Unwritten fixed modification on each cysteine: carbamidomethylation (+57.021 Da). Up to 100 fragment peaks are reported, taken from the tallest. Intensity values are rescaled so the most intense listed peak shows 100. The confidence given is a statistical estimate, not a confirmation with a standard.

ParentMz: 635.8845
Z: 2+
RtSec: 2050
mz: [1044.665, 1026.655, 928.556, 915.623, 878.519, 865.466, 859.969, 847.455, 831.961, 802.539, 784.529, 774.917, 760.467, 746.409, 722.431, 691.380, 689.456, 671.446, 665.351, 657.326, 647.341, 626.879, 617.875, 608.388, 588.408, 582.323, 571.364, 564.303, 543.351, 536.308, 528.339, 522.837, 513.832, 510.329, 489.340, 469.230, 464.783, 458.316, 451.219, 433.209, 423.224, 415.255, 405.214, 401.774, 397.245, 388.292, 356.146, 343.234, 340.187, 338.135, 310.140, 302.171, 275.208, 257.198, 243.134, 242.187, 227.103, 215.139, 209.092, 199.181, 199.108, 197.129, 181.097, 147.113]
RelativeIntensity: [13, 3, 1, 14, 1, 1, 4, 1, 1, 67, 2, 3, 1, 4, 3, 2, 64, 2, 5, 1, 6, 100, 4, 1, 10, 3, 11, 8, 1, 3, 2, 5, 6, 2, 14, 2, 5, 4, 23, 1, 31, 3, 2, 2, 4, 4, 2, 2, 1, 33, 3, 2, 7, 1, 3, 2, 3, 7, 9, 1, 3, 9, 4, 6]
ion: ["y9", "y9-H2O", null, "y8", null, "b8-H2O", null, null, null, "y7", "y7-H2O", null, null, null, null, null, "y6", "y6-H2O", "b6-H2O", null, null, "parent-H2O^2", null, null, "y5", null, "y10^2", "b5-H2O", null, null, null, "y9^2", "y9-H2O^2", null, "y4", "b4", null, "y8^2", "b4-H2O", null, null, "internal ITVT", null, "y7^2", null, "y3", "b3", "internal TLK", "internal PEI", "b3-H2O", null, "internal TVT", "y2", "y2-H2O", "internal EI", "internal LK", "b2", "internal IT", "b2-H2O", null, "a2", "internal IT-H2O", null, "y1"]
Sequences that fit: {"EPEIITVTLKK": "99%"}
Mods: none | Monoisotopic mass: 1269.7544 Da | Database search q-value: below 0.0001 | Residues whose order the peaks leave open: none

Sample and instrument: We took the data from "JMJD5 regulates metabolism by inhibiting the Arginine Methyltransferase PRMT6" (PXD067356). Species in the dataset: Homo sapiens and Mus musculus. The sample was digested using trypsin. The instrument in this experiment was Orbitrap Fusion Lumos; ions were fragmented by HCD.